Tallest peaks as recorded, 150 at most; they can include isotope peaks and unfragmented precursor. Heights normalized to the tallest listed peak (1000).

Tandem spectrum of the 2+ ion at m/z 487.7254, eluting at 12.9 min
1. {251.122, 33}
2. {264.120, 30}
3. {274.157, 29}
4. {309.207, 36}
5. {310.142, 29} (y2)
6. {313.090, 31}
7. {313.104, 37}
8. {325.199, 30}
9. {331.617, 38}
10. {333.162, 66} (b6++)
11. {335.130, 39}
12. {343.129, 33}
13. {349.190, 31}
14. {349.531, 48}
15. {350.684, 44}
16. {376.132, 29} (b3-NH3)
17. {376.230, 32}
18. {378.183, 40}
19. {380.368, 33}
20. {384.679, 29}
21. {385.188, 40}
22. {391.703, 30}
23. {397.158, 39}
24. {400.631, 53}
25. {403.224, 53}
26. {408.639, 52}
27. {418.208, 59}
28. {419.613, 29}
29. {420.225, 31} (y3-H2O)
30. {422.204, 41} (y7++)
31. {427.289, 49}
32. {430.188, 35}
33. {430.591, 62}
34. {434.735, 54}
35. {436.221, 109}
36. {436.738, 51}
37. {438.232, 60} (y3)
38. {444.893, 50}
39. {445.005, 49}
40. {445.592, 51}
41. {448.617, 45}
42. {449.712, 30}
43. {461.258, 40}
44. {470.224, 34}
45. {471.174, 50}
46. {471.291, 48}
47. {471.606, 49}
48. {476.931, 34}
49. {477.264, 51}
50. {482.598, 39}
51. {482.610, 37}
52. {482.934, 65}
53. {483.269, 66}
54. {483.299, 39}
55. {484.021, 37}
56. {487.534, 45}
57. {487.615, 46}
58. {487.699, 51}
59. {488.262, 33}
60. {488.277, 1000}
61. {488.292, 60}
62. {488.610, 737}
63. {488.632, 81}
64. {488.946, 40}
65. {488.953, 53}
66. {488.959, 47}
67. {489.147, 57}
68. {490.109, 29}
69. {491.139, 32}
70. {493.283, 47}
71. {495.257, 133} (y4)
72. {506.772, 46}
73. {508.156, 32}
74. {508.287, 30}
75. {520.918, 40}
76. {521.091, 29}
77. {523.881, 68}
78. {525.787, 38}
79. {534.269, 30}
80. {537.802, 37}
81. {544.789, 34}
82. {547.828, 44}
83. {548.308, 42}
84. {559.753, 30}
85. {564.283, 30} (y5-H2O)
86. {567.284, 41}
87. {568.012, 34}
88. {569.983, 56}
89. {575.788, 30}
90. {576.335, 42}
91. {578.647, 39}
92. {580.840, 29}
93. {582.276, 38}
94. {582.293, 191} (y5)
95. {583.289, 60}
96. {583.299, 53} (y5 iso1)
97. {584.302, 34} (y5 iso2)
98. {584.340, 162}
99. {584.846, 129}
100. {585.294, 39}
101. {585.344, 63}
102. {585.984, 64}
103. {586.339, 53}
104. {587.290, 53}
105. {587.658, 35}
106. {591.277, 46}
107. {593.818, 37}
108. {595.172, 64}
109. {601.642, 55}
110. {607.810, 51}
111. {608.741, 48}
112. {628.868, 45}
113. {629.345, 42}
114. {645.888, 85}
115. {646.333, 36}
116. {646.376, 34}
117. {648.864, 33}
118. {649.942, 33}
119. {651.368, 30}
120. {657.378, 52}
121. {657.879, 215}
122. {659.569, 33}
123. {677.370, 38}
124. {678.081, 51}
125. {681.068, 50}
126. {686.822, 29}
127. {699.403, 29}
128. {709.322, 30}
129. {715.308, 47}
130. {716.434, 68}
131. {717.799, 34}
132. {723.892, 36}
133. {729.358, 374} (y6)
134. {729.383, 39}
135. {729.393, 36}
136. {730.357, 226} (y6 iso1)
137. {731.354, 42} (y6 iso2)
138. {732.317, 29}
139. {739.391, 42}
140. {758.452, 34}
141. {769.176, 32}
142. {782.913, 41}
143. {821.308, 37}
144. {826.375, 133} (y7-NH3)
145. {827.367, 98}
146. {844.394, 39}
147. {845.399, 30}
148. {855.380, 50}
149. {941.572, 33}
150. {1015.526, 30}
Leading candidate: MNFSGKYQ, probability 99%
Modifications: none; Formula: C43H63N11O13S; Monoisotopic mass: 973.4328 Da; Precursor mass error: +3.6 ppm; Share of listed intensity explained: 16%; Protein match: Fatty acid-binding protein, liver (Fabp1, P12710); Residues whose order the peaks leave open: Y7-Q8

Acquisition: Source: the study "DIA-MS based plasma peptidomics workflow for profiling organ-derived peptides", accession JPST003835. Sample origin: Mus musculus. Recorded for this sample: material: liver; extract: endogenous peptide extract. These are peptides measured without any protease digest. The instrument in this experiment was timsTOF HT.